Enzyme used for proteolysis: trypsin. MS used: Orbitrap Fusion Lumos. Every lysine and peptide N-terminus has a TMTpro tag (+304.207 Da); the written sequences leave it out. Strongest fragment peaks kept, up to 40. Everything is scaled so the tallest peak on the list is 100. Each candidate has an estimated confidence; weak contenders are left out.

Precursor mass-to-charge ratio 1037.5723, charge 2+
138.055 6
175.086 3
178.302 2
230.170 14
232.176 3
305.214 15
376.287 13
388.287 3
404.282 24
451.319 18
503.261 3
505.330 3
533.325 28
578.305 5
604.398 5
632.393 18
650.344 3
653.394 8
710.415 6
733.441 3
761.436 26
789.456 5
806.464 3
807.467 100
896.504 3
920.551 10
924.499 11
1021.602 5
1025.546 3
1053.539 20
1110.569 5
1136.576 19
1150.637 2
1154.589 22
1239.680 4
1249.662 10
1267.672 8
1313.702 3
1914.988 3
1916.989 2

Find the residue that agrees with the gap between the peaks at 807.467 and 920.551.
The gap equals 113.084 and corresponds to leucine or isoleucine (L/I), which has a residue mass of 113.084.

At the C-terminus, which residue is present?
The residue is lysine (K).

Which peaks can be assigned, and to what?
451.319 [y1 +K], 653.394 [y2 +W[Oxidation]], 710.415 [y3 +G], 807.467 [y4 +P], 920.551 [y5 +L], 1021.602 [y6 +T], 1150.637 [y7 +E], 1313.702 [y8 +Y], 404.282 [b1 +V], 533.325 [b2 +E], 632.393 [b3 +V], 761.436 [b4 +E], 924.499 [b5 +Y], 1053.539 [b6 +E], 1154.589 [b7 +T], 1267.672 [b8 +L], 789.456 [y4-H2O], 1136.576 [b7-H2O], 1249.662 [b8-H2O], 376.287 [a1], 505.330 [a2], 604.398 [a3], 733.441 [a4], 896.504 [a5], 1025.546 [a6], 1239.680 [a8], 305.214 [cleaved tag]

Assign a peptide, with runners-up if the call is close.
1. VEVEYETLPGW[Oxidation]K - fairly high, 90%

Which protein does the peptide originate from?
Adenylosuccinate synthetase isozyme 1 (Adss1, P28650), residues 399 to 410.

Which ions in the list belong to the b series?
b1, b2, b3, b4, b5, b6, b7 and b8.

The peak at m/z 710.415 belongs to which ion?
At m/z 710.415 the ion is y3, which denotes the last 3 residues (GWK), charge 1+.